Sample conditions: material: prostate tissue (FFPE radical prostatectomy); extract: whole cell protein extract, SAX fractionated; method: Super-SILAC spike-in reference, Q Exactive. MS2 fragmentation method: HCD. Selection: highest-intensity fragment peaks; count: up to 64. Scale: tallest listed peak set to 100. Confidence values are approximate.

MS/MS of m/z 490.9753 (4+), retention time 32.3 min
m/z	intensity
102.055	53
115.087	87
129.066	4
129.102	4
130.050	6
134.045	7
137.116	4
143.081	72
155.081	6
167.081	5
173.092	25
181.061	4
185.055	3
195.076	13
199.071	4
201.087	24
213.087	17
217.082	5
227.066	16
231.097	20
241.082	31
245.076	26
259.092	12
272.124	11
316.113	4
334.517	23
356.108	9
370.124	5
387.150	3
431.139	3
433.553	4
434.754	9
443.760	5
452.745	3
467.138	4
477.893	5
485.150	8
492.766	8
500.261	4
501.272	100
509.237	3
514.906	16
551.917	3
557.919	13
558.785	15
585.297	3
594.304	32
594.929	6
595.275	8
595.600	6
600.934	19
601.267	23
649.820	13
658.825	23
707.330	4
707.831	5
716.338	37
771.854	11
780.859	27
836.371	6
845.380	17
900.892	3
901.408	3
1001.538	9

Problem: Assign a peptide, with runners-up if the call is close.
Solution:
* AAEEEDEADPKRQKTEN[Deamidated], probability 0.99

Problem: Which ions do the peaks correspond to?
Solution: immonium E (102.055); a2 (115.087); y1 (134.045); b2 (143.081); int. AE-CO (173.092); int. AE (201.087); int. DP (213.087); int. TE (231.097); int. EE-H2O (241.082); y2-H2O (245.076); int. EE (259.092); b3 (272.124); int. DEA (316.113); y8+++ (334.517); int. DEAD (431.139); y7++ (452.745); y12+++ (477.893); y8++ (501.272); y9++ (558.785); y10-H2O++ (585.297); y10++ (594.304); y11-H2O++ (649.820); y11++ (658.825); y12-H2O++ (707.330); y12-NH3++ (707.831); y12++ (716.338); y13-H2O++ (771.854); y13++ (780.859); y14-H2O++ (836.371); y14++ (845.380); y15-H2O++ (900.892); y8 (1001.538)

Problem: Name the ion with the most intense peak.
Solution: m/z 501.272 = y8++; the last 8 residues (PKRQKTEN), charge 2+.

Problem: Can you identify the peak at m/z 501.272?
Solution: Ion: y8++. m/z: 501.272. Corresponds to the last 8 residues (PKRQKTEN), charge 2+.